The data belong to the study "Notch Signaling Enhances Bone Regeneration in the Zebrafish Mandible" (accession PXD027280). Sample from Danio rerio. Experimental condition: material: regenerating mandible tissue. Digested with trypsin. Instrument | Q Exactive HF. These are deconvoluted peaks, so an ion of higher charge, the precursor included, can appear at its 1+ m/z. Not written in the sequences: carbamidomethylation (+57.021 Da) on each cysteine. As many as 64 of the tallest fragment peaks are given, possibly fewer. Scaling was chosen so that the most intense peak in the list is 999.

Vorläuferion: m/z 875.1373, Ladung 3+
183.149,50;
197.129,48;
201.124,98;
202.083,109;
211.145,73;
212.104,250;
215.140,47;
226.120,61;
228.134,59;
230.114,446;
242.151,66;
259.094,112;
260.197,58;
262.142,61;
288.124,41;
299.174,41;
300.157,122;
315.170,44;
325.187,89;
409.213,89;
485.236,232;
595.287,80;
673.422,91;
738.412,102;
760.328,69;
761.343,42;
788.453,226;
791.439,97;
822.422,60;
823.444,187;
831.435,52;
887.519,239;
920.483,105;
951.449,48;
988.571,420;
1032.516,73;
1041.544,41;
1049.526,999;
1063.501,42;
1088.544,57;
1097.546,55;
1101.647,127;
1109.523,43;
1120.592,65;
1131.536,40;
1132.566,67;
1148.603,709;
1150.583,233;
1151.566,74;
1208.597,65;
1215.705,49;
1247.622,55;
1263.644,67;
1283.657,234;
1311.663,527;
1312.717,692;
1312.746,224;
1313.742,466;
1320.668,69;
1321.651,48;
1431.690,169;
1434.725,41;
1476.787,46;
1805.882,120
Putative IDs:
1. RLLSSSFEEVYPNLTVDIQTAIK (prob. 99%)
Modified residues: none
Intensity explained: 58%
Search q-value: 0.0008
Precursor neutral mass: 2622.390 Da
Residues whose order the peaks leave open: R1-F7, Q19-A21, I22-K23
Peak assignments: int(LT-H2O) 197.129, int(LS) 201.124, int(PN) 212.104, int(LT) 215.140, int(NL) 228.134, int(QT) 230.114, int(IQ) 242.151, int(EE) 259.094, y2 260.197, int(PNL) 325.187, y6 673.422, y13^2+ 738.412, y7 788.453, b7 791.439, y8 887.519, b8 920.483, y9 988.571, b18^2+ 1032.516, b9 1049.526, y10 1101.647, a10 1120.592, b10 1148.603, y11 1215.705, a11 1283.657, b11 1311.663, y12 1312.746